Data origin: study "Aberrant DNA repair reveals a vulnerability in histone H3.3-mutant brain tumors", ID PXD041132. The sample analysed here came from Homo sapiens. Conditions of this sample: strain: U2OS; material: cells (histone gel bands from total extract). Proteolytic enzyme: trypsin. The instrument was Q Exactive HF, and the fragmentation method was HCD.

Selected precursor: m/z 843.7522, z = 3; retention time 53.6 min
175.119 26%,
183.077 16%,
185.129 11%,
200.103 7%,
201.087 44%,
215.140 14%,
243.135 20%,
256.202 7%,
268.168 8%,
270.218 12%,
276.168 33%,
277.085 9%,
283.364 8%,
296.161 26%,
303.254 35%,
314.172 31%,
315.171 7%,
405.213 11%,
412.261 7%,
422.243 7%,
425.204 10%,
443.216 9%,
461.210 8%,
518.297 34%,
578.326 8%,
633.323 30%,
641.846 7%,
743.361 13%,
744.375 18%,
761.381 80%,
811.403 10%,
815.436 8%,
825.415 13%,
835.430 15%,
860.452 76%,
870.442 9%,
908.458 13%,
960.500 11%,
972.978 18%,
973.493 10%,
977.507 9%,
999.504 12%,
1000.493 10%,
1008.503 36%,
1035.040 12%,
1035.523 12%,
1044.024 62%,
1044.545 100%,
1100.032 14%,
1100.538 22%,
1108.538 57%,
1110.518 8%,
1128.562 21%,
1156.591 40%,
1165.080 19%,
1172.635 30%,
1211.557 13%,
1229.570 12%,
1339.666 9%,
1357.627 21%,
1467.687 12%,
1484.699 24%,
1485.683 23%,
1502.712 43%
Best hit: EALEAAEREETQQK[Propionyl]VQDLETR
Assignment confidence: probable
Lower-ranked matches: none found
Modifications: propionylation on K14; Molecular formula: C104H173N31O42; Explained intensity: 68%; Backbone bonds with an ion: 17 of 20; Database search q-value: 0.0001; Observed mass: 2528.235 Da; Stretches of unproven order: E1-A2, E9-T11
Peak identities:
175.119 26% <y1>,
183.077 16% <b2-18>,
185.129 11% <int. AL>,
200.103 7% <unassigned>,
201.087 44% <b2>,
215.140 14% <int. LE-28>,
243.135 20% <int. LE>,
256.202 7% <unassigned>,
268.168 8% <unassigned>,
270.218 12% <unassigned>,
276.168 33% <y2>,
277.085 9% <unassigned>,
283.364 8% <unassigned>,
296.161 26% <b3-18>,
303.254 35% <unassigned>,
314.172 31% <b3>,
315.171 7% <unassigned>,
405.213 11% <y3>,
412.261 7% <unassigned>,
422.243 7% <unassigned>,
425.204 10% <b4-18>,
443.216 9% <b4>,
461.210 8% <unassigned>,
518.297 34% <y4>,
578.326 8% <unassigned>,
633.323 30% <y5>,
641.846 7% <y10-18^2>,
743.361 13% <y6-18>,
744.375 18% <unassigned>,
761.381 80% <y6>,
811.403 10% <unassigned>,
815.436 8% <unassigned>,
825.415 13% <unassigned>,
835.430 15% <unassigned>,
860.452 76% <y7>,
870.442 9% <b8>,
908.458 13% <y14^2>,
960.500 11% <unassigned>,
972.978 18% <y15^2>,
973.493 10% <unassigned>,
977.507 9% <unassigned>,
999.504 12% <y16-18^2>,
1000.493 10% <unassigned>,
1008.503 36% <y16^2>,
1035.040 12% <unassigned>,
1035.523 12% <y17-17^2>,
1044.024 62% <y17^2>,
1044.545 100% <unassigned>,
1100.032 14% <y18-17^2>,
1100.538 22% <y18-17^2 13C>,
1108.538 57% <y18^2>,
1110.518 8% <b10-18>,
1128.562 21% <unassigned>,
1156.591 40% <y19-17^2>,
1165.080 19% <y19^2>,
1172.635 30% <y9>,
1211.557 13% <b11-18>,
1229.570 12% <b11>,
1339.666 9% <unassigned>,
1357.627 21% <b12>,
1467.687 12% <b13-18>,
1484.699 24% <unassigned>,
1485.683 23% <b13>,
1502.712 43% <unassigned>